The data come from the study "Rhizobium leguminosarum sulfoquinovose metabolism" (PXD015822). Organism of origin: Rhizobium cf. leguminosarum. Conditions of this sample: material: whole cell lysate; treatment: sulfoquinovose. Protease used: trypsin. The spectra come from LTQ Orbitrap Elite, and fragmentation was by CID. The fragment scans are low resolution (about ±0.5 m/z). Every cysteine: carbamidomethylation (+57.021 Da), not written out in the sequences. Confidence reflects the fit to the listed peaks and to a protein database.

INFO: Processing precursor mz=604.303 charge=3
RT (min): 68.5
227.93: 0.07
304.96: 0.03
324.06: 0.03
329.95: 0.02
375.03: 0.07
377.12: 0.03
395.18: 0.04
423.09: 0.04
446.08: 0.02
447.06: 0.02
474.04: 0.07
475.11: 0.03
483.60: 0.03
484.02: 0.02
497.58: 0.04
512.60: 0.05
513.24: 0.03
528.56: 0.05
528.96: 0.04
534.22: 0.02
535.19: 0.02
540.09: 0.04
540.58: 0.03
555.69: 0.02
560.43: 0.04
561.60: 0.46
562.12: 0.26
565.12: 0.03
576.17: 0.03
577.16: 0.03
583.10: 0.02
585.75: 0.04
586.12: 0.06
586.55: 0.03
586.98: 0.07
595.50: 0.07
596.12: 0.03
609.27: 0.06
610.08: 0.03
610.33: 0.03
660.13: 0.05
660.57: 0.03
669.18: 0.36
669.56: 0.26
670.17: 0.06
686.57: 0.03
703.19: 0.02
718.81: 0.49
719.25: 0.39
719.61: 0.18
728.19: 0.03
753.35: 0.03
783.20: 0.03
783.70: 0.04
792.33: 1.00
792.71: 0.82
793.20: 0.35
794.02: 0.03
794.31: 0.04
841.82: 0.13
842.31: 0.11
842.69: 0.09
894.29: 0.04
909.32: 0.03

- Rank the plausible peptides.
  GAVFVEELDEIPAEHR (confidence 99%)

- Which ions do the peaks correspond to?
  b3 = 227.93 | b4 = 375.03 | b5 = 474.04 | b5 isotope = 475.11 | y14 3+ = 561.60 | y5 = 609.27 | y11 2+ = 669.18 | y12 2+ = 718.81 | y13 2+ = 792.33 | y14 2+ = 841.82

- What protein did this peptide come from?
  4-hydroxy-3-methylbut-2-enyl diphosphate reductase (ispH, B5ZSV9, Rhizobium leguminosarum), residues 61 to 76 (shared; other genes: 1).